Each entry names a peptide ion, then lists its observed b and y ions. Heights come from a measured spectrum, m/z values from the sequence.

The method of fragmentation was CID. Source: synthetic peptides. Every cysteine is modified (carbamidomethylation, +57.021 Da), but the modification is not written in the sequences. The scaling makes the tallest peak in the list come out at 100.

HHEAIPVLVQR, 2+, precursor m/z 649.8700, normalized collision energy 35
- [275.125,31] [b2]
- [294.648,1] [b5++]
- [303.178,2] [y2]
- [356.229,1] [y6++]
- [402.246,2] [y3]
- [404.168,4] [b3]
- [448.290,1] [y8++]
- [449.251,1] [b8++]
- [475.205,7] [b4]
- [498.785,1] [b9++]
- [512.811,2] [y9++]
- [515.330,2] [y4]
- [562.814,1] [b10++]
- [581.341,100] [y10++]
- [588.289,30] [b5]
- [614.398,5] [y5]
- [685.342,1] [b6]
- [711.451,58] [y6]
- [784.410,2] [b7]
- [824.535,11] [y7]
- [895.572,36] [y8]
- [897.494,2] [b8]
- [996.562,2] [b9]
- [1024.615,80] [y9]
- [1124.621,2] [b10]
- [1161.674,3] [y10]

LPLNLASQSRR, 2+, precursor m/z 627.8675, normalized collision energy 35
- [175.119,4] [y1]
- [211.144,18] [b2]
- [317.175,1] [y5++]
- [324.228,6] [b3]
- [331.220,7] [y2]
- [409.236,9] [y7++]
- [418.252,9] [y3]
- [438.271,30] [b4]
- [466.257,27] [y8++]
- [522.799,41] [y9++]
- [546.311,22] [y4]
- [551.355,13] [b5]
- [571.325,100] [y10++]
- [622.392,7] [b6]
- [633.343,9] [y5]
- [704.380,12] [y6]
- [817.464,19] [y7]
- [837.483,8] [b8]
- [924.515,3] [b9]
- [931.507,14] [y8]
- [1044.591,10] [y9]
- [1080.616,68] [b10]
- [1141.644,3] [y10]

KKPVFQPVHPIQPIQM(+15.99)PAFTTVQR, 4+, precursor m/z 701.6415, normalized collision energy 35
- [200.800,1] [b5+++]
- [252.150,1] [y4++]
- [257.197,1] [b2]
- [275.838,1] [b7+++]
- [300.697,1] [b5++]
- [302.674,1] [y5++]
- [303.178,2] [y2]
- [354.250,1] [b3]
- [364.726,1] [b6++]
- [376.208,1] [y6++]
- [386.898,1] [b10+++]
- [402.246,2] [y3]
- [413.253,1] [b7++]
- [453.318,1] [b4]
- [460.253,15] [y8++]
- [462.787,1] [b8++]
- [467.278,2] [b12+++]
- [499.629,3] [b13+++]
- [503.294,4] [y4]
- [531.316,2] [b9++]
- [533.771,9] [y9++]
- [537.324,7] [b14+++]
- [580.010,18] [b15+++]
- [597.800,9] [y10++]
- [600.387,3] [b5]
- [604.341,12] [y5]
- [627.333,2] [y16+++]
- [629.022,100] [b16+++]
- [636.385,3] [b11++]
- [654.342,2] [y11++]
- [660.356,3] [y17+++]
- [661.373,7] [b17+++]
- [685.052,44] [b18+++]
- [692.707,11] [y18+++]
- [728.445,3] [b6]
- [735.393,2] [y19+++]
- [751.410,31] [y6]
- [766.898,1] [y13++]
- [801.440,2] [b21+++]
- [805.482,29] [b14++]
- [817.439,1] [y21+++]
- [822.447,2] [y7]
- [823.440,2] [y14++]
- [825.498,1] [b7]
- [834.463,3] [b22+++]
- [869.512,22] [b15++]
- [877.149,5] [b23+++]
- [919.500,30] [y8]
- [924.567,1] [b8]
- [940.496,1] [y16++]
- [943.029,34] [b16++]
- [991.556,1] [b17++]
- [1027.074,3] [b18++]
- [1038.557,1] [y18++]
- [1061.625,1] [b9]
- [1066.535,4] [y9]
- [1100.609,1] [b19++]
- [1102.586,1] [y19++]
- [1158.678,1] [b10]
- [1176.120,1] [y20++]
- [1194.594,3] [y10]
- [1201.656,1] [b21++]
- [1225.654,1] [y21++]
- [1271.762,1] [b11]
- [1274.181,1] [y22++]
- [1307.678,1] [y11]
- [1338.228,1] [y23++]

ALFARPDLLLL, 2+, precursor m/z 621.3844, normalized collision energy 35
- [185.128,1] [b2]
- [245.186,9] [y2]
- [280.171,1] [b5++]
- [332.197,1] [b3]
- [358.270,2] [y3]
- [403.234,1] [b4]
- [420.271,1] [y7++]
- [442.753,1] [b8++]
- [455.790,1] [y8++]
- [471.354,1] [y4]
- [499.295,35] [b9++]
- [529.324,3] [y9++]
- [555.837,100] [b10++]
- [559.335,7] [b5]
- [585.866,1] [y10++]
- [656.388,1] [b6]
- [683.434,5] [y6]
- [771.415,1] [b7]
- [839.535,2] [y7]
- [884.499,6] [b8]
- [910.572,2] [y8]
- [997.583,42] [b9]
- [1057.641,3] [y9]
- [1110.667,4] [b10]
- [1170.724,1] [y10]